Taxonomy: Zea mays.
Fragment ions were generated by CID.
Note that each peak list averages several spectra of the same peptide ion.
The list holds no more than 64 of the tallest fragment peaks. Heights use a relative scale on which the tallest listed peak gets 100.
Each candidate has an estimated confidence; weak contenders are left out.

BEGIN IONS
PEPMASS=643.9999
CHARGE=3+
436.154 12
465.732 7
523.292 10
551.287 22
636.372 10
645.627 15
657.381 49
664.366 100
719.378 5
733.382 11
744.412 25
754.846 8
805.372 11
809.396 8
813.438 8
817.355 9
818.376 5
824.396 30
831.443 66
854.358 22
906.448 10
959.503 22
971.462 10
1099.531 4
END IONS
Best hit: HISNVIC[Carbamidomethyl]FQSSPSLVNK (high, 90%)
Elemental formula: C84H136N24O26S; Calculated mass: 1928.9778 Da; Residues whose order the peaks leave open: H1-V5, P12-K17
Fragment assignments:
664.366: b6
831.443: y8
657.381: y6
824.396: b7
744.412: y7
551.287: b5
959.503: y9
436.154: int(C[Carbamidomethyl]FQ)
523.292: a5
971.462: b8
636.372: a6
813.438: y8-H2O
1099.531: b9